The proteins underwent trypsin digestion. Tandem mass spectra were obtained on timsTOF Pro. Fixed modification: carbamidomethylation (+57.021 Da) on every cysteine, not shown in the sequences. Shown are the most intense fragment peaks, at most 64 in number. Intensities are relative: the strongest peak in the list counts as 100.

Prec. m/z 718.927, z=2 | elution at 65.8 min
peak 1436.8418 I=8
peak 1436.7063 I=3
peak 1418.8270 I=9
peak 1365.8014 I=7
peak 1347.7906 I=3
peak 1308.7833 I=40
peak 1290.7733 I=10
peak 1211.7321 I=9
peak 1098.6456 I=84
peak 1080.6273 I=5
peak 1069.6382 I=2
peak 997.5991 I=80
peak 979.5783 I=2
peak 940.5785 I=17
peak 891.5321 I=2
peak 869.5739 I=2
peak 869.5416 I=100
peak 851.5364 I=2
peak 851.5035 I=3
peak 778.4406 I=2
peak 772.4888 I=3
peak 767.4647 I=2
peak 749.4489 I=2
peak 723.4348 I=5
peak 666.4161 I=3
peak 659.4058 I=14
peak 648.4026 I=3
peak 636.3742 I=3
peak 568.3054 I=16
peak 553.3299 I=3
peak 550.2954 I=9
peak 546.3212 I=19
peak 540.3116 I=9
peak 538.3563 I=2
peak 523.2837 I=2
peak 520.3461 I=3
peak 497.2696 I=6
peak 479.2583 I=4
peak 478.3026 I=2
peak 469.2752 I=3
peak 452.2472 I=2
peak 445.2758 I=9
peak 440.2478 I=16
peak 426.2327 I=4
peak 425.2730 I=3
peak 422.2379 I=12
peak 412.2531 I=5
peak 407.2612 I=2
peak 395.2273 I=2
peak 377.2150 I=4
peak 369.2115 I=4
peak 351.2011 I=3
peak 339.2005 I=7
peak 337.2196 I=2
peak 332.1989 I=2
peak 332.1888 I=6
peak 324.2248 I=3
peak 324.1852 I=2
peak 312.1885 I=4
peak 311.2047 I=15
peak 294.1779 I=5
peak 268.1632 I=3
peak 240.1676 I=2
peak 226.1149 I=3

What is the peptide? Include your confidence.
* AGPITGAPIITLGQK (secure, 99%)

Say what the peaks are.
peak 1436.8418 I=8 prec+
peak 1436.7063 I=3 unknown
peak 1418.8270 I=9 unknown
peak 1365.8014 I=7 y14+
peak 1347.7906 I=3 y14-H2O+
peak 1308.7833 I=40 y13+
peak 1290.7733 I=10 y13-H2O+
peak 1211.7321 I=9 y12+
peak 1098.6456 I=84 y11+
peak 1080.6273 I=5 y11-H2O+
peak 1069.6382 I=2 unknown
peak 997.5991 I=80 y10+
peak 979.5783 I=2 unknown
peak 940.5785 I=17 y9+
peak 891.5321 I=2 b10+
peak 869.5739 I=2 unknown
peak 869.5416 I=100 y8+
peak 851.5364 I=2 y8-H2O+
peak 851.5035 I=3 unknown
peak 778.4406 I=2 b9+
peak 772.4888 I=3 y7+
peak 767.4647 I=2 unknown
peak 749.4489 I=2 unknown
peak 723.4348 I=5 unknown
peak 666.4161 I=3 unknown
peak 659.4058 I=14 y6+
peak 648.4026 I=3 unknown
peak 636.3742 I=3 unknown
peak 568.3054 I=16 b7+
peak 553.3299 I=3 unknown
peak 550.2954 I=9 b7-H2O+
peak 546.3212 I=19 y5+
peak 540.3116 I=9 a7+
peak 538.3563 I=2 internal PIITL
peak 523.2837 I=2 unknown
peak 520.3461 I=3 unknown
peak 497.2696 I=6 b6+
peak 479.2583 I=4 b6-H2O+
peak 478.3026 I=2 unknown
peak 469.2752 I=3 a6+
peak 452.2472 I=2 unknown
peak 445.2758 I=9 y4+
peak 440.2478 I=16 b5+
peak 426.2327 I=4 unknown
peak 425.2730 I=3 internal PIIT
peak 422.2379 I=12 b5-H2O+
peak 412.2531 I=5 a5+
peak 407.2612 I=2 unknown
peak 395.2273 I=2 unknown
peak 377.2150 I=4 unknown
peak 369.2115 I=4 internal GPIT
peak 351.2011 I=3 unknown
peak 339.2005 I=7 b4+
peak 337.2196 I=2 unknown
peak 332.1989 I=2 unknown
peak 332.1888 I=6 y3+
peak 324.2248 I=3 internal PII
peak 324.1852 I=2 unknown
peak 312.1885 I=4 internal PIT
peak 311.2047 I=15 a4+
peak 294.1779 I=5 internal PIT-H2O
peak 268.1632 I=3 internal GPI
peak 240.1676 I=2 unknown
peak 226.1149 I=3 b3+

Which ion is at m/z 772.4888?
m/z 772.4888, ion y7+, the last 7 residues (IITLGQK), charge 1+.

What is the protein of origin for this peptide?
Pentraxin family member (LOC116049527, A0A8D0CY19, Sander lucioperca), residues 139 to 153.

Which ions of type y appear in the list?
y3, y4, y5, y6, y7, y8, y9, y10, y11, y12, y13 and y14.

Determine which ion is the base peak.
The annotation at m/z 869.5416 is y8+, which stands for the last 8 residues (PIITLGQK), charge 1+.